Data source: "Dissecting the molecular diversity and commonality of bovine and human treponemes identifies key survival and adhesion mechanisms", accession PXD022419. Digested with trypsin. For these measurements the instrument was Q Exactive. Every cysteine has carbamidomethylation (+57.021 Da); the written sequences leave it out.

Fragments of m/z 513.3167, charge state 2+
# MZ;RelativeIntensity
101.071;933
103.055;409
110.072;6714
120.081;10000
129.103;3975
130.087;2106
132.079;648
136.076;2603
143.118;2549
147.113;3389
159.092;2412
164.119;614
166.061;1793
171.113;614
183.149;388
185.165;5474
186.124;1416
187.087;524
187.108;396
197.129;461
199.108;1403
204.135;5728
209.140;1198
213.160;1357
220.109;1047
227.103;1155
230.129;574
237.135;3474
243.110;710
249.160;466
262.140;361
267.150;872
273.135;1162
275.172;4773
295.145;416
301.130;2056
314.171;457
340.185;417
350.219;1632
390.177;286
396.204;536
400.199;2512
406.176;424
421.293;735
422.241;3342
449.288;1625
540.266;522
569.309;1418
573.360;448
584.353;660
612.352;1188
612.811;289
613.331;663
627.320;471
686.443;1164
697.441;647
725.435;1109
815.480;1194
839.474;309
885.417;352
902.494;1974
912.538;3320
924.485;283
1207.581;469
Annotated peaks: y1 at 147.11, y5 at 573.36, y6 at 686.44, y7 at 815.48, y8 at 912.54, b3 at 340.19, y1-H2O at 129.10, y1-NH3 at 130.09, a2 at 183.15
Assignment: LPEIAEILK (confidence 90%)
Modified residues: none; Formula: C48H84N10O14; Theoretical neutral mass: 1024.6168 Da; Precursor mass error: +1.9 ppm; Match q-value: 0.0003; Measured neutral mass: 1024.619 Da
Likely also present: VIVHYLNQFFAGK, 3+, precursor 512.62. Ions: y2 at 204.14, b2 at 213.16, y3 at 275.17, y4 at 422.24, b4 at 449.29, y5 at 569.31, b5 at 612.35, b6 at 725.44, b7 at 839.47, y8 at 924.49